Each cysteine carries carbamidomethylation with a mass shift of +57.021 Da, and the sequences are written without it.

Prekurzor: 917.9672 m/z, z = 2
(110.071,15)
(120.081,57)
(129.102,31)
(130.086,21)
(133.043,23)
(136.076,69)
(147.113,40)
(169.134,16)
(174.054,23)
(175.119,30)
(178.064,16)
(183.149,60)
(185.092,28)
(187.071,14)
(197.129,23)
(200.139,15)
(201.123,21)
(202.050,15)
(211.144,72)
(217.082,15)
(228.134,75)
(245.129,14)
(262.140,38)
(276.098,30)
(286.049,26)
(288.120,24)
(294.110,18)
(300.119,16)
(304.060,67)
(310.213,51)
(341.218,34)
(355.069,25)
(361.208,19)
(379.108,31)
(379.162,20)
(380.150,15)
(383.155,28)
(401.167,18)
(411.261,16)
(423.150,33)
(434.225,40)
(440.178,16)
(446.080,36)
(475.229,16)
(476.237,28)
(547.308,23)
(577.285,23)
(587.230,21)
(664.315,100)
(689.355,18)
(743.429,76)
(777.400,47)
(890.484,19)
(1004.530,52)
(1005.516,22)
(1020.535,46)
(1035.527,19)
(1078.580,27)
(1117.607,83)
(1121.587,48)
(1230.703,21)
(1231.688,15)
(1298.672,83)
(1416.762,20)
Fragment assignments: {"y6+": 664.315, "y10+": 1117.607, "y9+": 1004.530, "y7+": 777.400, "y1+": 147.113, "y2+": 262.140, "int. IIN": 341.218, "y1-H2O+": 129.102, "y4+": 476.237, "int. TGE": 288.120, "y5+": 577.285, "y11+": 1230.703, "y1-NH3+": 130.086, "b6-H2O+": 587.230, "y13+": 1416.762, "y3+": 361.208, "y8+": 890.484, "b4-H2O+": 401.167, "b3-H2O+": 300.119, "b2+": 217.082}
Peptide call: ESTTGEIINLISTDVDK
Estimated probability: 99%
Modifications: none
Formula: C77H131N19O32
Calculated mass: 1833.9208 Da
Precursor error: -0.5 ppm
Bond coverage: 13 of 16
From protein: ABC-type glutathione-S-conjugate transporter (LOC118265428, A0A9R0EH69)
Residues: 400-416
Order not fixed by the main ion series: E1-S2, G5-E6

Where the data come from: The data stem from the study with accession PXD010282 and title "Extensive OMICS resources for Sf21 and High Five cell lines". Species listed for the study: Spodoptera frugiperda and Trichoplusia ni. Experimental condition: strain: Sf21; material: cells; extract: tryptic peptides, high pH reversed-phase prefractionated; method: MaxQuant Andromeda peak list, HCD FTMS. Protein digestion was performed with trypsin. Fragments with a clear isotope pattern were recalculated as singly charged ions.